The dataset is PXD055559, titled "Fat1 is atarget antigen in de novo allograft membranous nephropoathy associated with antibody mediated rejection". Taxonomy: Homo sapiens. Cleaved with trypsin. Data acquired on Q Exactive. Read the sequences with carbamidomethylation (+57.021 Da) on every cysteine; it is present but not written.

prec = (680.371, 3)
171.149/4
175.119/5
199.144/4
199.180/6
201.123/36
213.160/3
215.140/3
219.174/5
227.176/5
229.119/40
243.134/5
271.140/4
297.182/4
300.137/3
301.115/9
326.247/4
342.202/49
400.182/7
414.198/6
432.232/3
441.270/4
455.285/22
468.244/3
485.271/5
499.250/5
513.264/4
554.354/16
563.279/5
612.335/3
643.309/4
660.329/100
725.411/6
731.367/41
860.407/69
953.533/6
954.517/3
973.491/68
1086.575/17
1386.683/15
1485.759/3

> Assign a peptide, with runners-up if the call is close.
DILIVVGNEIIEAPMAWR (prob. 99%)

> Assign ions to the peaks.
y1: 175.12
y3: 432.23
y4: 563.28
y5: 660.33
y6: 731.37
y7: 860.41
y8: 973.49
y9: 1086.58
y12: 1386.68
y13: 1485.76
b2: 229.12
b3: 342.20
b4: 455.29
b5: 554.35
b9: 953.53
y5-NH3: 643.31
a2: 201.12
internal-VV-CO: 171.15
internal-VV: 199.14
internal-IL-CO: 199.18
internal-IV: 213.16
internal-EI-CO: 215.14
internal-IL: 227.18
internal-EI: 243.13
internal-VGN: 271.14
internal-APM: 300.14
internal-GNE: 301.12
internal-VGNE: 400.18
internal-GNEI: 414.20

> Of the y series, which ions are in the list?
y1, y3, y4, y5, y6, y7, y8, y9, y12 and y13.